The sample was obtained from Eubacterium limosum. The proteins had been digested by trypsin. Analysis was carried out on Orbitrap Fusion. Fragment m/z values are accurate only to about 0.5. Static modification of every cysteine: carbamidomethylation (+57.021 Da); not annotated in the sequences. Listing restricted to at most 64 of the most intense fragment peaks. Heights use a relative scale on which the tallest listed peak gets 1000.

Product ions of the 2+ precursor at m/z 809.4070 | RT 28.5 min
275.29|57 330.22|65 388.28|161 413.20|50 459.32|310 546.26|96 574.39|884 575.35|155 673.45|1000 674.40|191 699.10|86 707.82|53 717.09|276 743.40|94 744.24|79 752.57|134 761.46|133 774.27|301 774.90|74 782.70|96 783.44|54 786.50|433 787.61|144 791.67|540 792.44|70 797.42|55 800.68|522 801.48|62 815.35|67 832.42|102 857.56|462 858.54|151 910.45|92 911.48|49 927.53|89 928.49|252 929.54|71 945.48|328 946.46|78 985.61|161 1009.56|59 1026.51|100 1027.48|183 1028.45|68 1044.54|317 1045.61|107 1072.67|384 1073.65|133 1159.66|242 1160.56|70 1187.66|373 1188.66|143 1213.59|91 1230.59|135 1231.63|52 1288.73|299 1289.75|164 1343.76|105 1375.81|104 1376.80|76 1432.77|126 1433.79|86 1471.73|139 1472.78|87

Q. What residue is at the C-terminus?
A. Lysine (K)

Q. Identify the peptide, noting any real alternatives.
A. NAGSTDSQAIVDALQK (high)

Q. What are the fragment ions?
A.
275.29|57 [y2] 330.22|65 [b4] 388.28|161 [y3] 413.20|50 [b5-H2O] 459.32|310 [y4] 546.26|96 [b6] 574.39|884 [y5] 575.35|155 [y5 iso1] 673.45|1000 [y6] 674.40|191 [y6 iso1] 699.10|86 [n/a] 707.82|53 [y14-H2O++] 717.09|276 [y14++] 743.40|94 [b8-H2O or y15-H2O++] 744.24|79 [n/a] 752.57|134 [y15++] 761.46|133 [b8] 774.27|301 [n/a] 774.90|74 [n/a] 782.70|96 [n/a] 783.44|54 [n/a] 786.50|433 [y7] 787.61|144 [y7 iso1] 791.67|540 [n/a] 792.44|70 [n/a] 797.42|55 [n/a] 800.68|522 [p-H2O++] 801.48|62 [n/a] 815.35|67 [b9-NH3] 832.42|102 [b9] 857.56|462 [y8] 858.54|151 [y8 iso1] 910.45|92 [n/a] 911.48|49 [n/a] 927.53|89 [b10-H2O] 928.49|252 [b10-NH3] 929.54|71 [b10-NH3 iso1] 945.48|328 [b10] 946.46|78 [b10 iso1] 985.61|161 [y9] 1009.56|59 [n/a] 1026.51|100 [b11-H2O] 1027.48|183 [b11-NH3] 1028.45|68 [b11-NH3 iso1] 1044.54|317 [b11] 1045.61|107 [b11 iso1] 1072.67|384 [y10] 1073.65|133 [y10 iso1] 1159.66|242 [b12] 1160.56|70 [b12 iso1] 1187.66|373 [y11] 1188.66|143 [y11 iso1] 1213.59|91 [b13-NH3] 1230.59|135 [b13] 1231.63|52 [b13 iso1] 1288.73|299 [y12] 1289.75|164 [y12 iso1] 1343.76|105 [b14] 1375.81|104 [y13] 1376.80|76 [y13 iso1] 1432.77|126 [y14] 1433.79|86 [y14 iso1] 1471.73|139 [b15] 1472.78|87 [b15 iso1]

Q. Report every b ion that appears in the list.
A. b4, b6, b8, b9, b10, b11, b12, b13, b14 and b15.

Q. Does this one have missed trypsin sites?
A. Count: 0.